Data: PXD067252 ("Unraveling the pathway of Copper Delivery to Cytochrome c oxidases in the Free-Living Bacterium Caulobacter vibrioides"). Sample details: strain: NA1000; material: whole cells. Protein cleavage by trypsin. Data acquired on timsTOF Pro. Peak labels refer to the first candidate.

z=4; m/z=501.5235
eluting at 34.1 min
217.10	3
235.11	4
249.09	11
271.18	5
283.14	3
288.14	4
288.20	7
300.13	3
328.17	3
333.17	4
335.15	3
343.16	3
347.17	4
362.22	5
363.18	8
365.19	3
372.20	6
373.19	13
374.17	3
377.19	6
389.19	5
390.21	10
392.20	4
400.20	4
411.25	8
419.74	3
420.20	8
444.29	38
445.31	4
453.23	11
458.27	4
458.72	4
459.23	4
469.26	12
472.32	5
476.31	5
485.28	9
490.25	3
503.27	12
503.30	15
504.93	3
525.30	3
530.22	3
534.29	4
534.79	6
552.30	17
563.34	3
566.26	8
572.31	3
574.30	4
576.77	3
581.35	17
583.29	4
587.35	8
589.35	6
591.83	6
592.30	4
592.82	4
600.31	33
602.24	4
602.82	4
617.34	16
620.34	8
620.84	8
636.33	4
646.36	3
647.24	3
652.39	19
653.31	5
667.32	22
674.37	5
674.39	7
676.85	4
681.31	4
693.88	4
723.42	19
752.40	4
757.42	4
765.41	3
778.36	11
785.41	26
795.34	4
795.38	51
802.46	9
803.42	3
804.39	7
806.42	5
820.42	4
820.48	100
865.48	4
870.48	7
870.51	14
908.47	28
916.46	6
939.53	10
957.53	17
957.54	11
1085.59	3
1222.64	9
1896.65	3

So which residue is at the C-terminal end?
Arginine (R)

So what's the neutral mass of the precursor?
Computed: 2002.065 Da. Method: (m/z − 1.00728) × 4.

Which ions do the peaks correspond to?
| m/z | ion |
|---|---|
| 288.20 | y2 +LR |
| 444.29 | y4 +GV |
| 581.35 | y5 +H |
| 652.39 | y6 +A |
| 723.42 | y7 +A |
| 362.22 | y7 2+ |
| 820.48 | y8 +P |
| 957.53 | y9 +H |
| 1085.59 | y10 +Q |
| 591.83 | y11 2+ +P |
| 620.34 | y12 2+ +G |
| 693.88 | y13 2+ +F |
| 390.21 | b3 +KFN |
| 503.30 | b4 +I |
| 617.34 | b5 +N |
| 592.30 | b10 2+ |
| 271.18 | y2-NH3 |
| 534.79 | y10-NH3 2+ |
| 1222.64 | y12-NH3 |
| 372.20 | b3-H2O |
| 373.19 | b3-NH3 |
| 600.31 | b5-NH3 |
| 803.42 | b7-H2O |
| 589.35 | a5 |
| 283.14 | internal-GPQ |
| 363.18 | internal-PQH |
| 365.19 | internal-AHGV |
| 377.19 | internal-HPAA |
| 420.20 | internal-GPQH |
| 620.84 | y12 2+ isotope |

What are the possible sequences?
KFNINFGPQHPAAHGVLR
ID confidence: almost certain
Next best: nothing close

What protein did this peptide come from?
NADH-quinone oxidoreductase subunit D (nuoD, Q9A6X4), residues 12 to 29.